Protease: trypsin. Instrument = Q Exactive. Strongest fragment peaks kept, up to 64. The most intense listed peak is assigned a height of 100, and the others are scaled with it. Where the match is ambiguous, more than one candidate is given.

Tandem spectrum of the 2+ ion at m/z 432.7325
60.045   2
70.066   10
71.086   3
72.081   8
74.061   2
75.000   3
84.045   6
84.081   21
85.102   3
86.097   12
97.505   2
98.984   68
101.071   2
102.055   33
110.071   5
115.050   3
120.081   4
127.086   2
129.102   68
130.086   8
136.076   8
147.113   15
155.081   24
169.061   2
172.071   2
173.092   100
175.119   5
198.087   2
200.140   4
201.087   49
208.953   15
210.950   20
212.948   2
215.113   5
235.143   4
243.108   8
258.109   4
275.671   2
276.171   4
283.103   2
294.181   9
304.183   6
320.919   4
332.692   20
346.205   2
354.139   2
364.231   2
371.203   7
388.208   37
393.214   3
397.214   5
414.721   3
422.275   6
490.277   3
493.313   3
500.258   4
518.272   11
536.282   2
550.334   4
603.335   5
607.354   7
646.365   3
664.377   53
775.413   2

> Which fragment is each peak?
84.045 (immonium E-18), 84.081 (immonium K-17), 102.055 (immonium E), 115.050 (int GG), 120.081 (immonium F), 129.102 (y1-18), 130.086 (y1-17), 147.113 (y1), 172.071 (int GGG), 173.092 (a2), 200.140 (int AK), 201.087 (b2), 243.108 (int GGGA), 258.109 (b3), 275.671 (y5(2+)), 276.171 (y2-18), 294.181 (y2), 304.183 (y6(2+)), 332.692 (y7(2+)), 354.139 (b5-18), 388.208 (y8-18(2+)), 397.214 (y8(2+)), 422.275 (y3), 493.313 (y4), 550.334 (y5), 607.354 (y6), 664.377 (y7), 775.413 (y8-18)

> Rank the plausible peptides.
AEGGGAKFK
Reliability: almost certain, 99%

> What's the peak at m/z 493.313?
m/z 493.313: y4, the last 4 residues (AKFK), charge 1+.

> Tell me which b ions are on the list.
b2 and b3.